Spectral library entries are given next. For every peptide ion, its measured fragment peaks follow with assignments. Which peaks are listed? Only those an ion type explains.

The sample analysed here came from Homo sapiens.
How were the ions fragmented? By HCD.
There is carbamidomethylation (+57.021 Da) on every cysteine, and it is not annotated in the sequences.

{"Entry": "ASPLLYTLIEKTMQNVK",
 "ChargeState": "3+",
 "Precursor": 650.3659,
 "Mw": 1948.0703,
 "peaks": [[129.1025,100,"y1-H2O"],[130.0865,29,"y1-NH3"],[131.0817,59,"a2"],[136.0759,64,"immonium Y"],[147.1129,44,"y1"],[159.0766,38,"b2"],[246.1816,18,"y2"],[324.2287,45,"int PLL"],[360.1922,57,"int LYT-H2O"],[360.2245,21,"y3"],[378.2023,38,"int LYT"],[488.2835,18,"y4"],[491.2878,21,"int LLYT"],[619.3245,27,"y5"],[652.8687,17,"y11^2+"],[720.3712,62,"y6"],[734.3975,29,"y12^2+"],[790.9410,23,"y13^2+"],[791.4426,27,"y13^2+ 13C"],[848.4681,57,"y7"],[977.5104,65,"y8"],[1090.5955,39,"y9"]]}
Confidence: confident